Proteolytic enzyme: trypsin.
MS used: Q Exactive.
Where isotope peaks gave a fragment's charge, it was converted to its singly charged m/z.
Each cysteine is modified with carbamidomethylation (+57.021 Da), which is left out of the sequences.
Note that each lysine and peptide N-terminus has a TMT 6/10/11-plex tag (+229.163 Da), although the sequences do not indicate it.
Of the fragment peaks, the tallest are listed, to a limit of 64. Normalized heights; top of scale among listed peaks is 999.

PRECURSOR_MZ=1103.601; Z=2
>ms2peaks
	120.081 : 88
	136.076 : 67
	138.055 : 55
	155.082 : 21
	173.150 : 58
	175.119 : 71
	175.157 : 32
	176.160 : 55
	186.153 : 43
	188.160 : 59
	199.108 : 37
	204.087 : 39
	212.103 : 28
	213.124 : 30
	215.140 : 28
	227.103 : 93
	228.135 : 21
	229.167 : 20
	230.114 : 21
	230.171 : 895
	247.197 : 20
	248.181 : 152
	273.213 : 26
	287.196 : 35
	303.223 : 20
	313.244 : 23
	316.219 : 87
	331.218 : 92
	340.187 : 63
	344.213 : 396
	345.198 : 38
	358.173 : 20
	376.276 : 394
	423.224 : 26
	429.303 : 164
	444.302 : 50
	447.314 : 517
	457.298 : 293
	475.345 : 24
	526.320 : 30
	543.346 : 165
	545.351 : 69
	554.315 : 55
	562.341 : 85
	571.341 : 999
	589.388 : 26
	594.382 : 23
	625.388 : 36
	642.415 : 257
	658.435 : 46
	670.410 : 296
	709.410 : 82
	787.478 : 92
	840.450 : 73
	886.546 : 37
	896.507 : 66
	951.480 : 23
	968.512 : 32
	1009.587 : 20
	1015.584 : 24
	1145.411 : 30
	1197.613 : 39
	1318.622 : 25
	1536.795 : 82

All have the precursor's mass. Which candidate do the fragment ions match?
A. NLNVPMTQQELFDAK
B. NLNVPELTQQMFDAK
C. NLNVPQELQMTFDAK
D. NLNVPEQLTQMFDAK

B
Matched b and y ion counts: 9 for A, 14 for B, 9 for C and 12 for D.

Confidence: 99%
Peak assignments:
y1: 376.276
y2: 447.314
y3: 562.341
y4: 709.410
y5: 840.450
y6: 968.512
y8: 1197.613
y11: 1536.795
b1: 344.213
b2: 457.298
b3: 571.341
b4: 670.410
b6: 896.507
b7: 1009.587
y6-NH3: 951.480
b3-NH3: 554.315
a1: 316.219
a2: 429.303
a3: 543.346
a4: 642.415
int. PE-CO: 199.108
int. TQ-H2O: 212.103
int. LT: 215.140
int. PE: 227.103
int. LN: 228.135
int. TQ: 230.114
int. PEL: 340.187
int. TQQ: 358.173
immonium F: 120.081
cleaved tag: 230.171